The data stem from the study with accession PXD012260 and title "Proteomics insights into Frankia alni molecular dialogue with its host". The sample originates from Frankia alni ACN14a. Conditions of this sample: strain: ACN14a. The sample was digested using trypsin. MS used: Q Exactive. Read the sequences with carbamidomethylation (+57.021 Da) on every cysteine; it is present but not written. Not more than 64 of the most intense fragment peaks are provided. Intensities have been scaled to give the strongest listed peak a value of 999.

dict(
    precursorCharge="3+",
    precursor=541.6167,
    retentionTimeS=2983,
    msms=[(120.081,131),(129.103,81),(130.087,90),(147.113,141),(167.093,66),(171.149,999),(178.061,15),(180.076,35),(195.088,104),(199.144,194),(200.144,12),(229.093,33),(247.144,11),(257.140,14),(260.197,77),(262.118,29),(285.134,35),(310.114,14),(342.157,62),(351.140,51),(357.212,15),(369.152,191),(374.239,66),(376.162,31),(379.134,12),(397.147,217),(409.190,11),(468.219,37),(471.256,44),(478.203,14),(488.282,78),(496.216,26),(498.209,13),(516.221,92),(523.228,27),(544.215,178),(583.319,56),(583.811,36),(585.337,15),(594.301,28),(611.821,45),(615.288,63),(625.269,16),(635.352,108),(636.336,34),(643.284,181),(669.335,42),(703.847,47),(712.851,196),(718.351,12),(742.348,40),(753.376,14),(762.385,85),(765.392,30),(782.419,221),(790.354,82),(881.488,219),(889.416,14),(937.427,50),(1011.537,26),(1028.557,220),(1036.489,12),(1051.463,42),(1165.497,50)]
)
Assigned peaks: y1 = 147.11; y2 = 260.20; y3 = 374.24; y4 = 488.28; y5 = 635.35; y6 = 782.42; y7 = 881.49; y8 = 1028.56; y10++ = 611.82; y11++ = 669.34; y12++ = 712.85; y13++ = 762.39; b2 = 199.14; b7 = 742.35; y1-H2O = 129.10; y1-NH3 = 130.09; y3-NH3 = 357.21; y4-NH3 = 471.26; y6-NH3 = 765.39; y8-NH3 = 1011.54; y12-H2O++ = 703.85; y13-H2O++ = 753.38; a2 = 171.15; int. GH-CO = 167.09; int. GH = 195.09; int. NN = 229.09; int. FV = 247.14; int. HF-CO = 257.14; int. FN = 262.12; int. HF = 285.13; int. DGH = 310.11; int. GHF = 342.16; int. FNN = 376.16; int. SDGH = 397.15; int. FFNN = 523.23; imm F = 120.08
Candidates:
1. VVSDGHFVFFNNLK [very strong]
Elemental formula: C77H111N19O20; Monoisotopic mass: 1621.8253 Da; Bonds covered: 12 of 13; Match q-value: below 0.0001; Neutral mass: 1621.828 Da